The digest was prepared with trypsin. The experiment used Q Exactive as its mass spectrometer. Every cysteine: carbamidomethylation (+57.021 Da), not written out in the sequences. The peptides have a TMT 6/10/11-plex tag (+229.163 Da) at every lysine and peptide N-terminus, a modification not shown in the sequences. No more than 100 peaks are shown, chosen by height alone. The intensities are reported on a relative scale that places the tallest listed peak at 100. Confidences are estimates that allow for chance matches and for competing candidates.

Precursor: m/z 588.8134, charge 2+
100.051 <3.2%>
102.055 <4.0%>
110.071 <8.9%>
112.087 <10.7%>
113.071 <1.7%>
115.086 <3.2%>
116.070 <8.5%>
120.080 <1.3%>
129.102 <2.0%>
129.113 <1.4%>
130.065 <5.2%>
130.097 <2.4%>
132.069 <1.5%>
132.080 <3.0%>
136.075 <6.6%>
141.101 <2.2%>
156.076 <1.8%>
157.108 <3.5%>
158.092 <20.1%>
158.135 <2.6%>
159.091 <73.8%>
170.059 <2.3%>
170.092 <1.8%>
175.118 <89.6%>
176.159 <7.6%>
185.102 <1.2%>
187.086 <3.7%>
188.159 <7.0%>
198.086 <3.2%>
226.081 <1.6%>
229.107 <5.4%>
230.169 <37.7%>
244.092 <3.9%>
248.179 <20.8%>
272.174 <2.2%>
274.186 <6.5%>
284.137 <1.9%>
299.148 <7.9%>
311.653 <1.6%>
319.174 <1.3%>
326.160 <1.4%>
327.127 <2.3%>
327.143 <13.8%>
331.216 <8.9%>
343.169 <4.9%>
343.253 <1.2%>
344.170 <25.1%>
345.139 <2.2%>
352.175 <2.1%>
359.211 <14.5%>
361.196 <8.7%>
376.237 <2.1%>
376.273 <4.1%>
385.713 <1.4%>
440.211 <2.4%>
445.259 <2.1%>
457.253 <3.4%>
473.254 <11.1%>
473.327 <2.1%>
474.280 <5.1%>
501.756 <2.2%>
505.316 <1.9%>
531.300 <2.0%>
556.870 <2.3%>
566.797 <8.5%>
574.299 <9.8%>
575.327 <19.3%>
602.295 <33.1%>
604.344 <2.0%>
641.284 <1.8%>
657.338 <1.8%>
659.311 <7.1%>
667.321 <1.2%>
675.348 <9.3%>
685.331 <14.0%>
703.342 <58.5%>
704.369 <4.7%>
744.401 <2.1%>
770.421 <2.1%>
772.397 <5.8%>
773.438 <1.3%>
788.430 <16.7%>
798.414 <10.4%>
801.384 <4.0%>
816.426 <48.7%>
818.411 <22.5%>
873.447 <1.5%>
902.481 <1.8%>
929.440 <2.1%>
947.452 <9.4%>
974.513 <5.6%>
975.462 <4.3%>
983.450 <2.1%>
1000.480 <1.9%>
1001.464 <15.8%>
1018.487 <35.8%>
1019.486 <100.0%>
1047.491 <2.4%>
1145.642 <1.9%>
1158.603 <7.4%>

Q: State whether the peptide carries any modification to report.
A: None.

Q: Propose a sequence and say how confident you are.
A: ENETLWR
ID confidence: 99%
Close rivals: nothing close

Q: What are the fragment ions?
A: immonium E (102.055) | immonium R-17 (112.087) | immonium R (129.113) | y1-18 (157.108) | y1-17 (158.092) | immonium W (159.091) | y1 (175.118) | int(NE-18) (226.081) | intact tag (230.169) | int(NE) (244.092) | int(NET-18) (327.127) | a1 (331.216) | y2-17 (344.170) | int(NET) (345.139) | b1 (359.211) | y2 (361.196) | a2 (445.259) | y3-17 (457.253) | b2 (473.254) | y3 (474.280) | a3 (574.299) | y4 (575.327) | b3 (602.295) | a4 (675.348) | b4-18 (685.331) | b4 (703.342) | y5 (704.369) | a5 (788.430) | b5-18 (798.414) | y6-17 (801.384) | b5 (816.426) | y6 (818.411)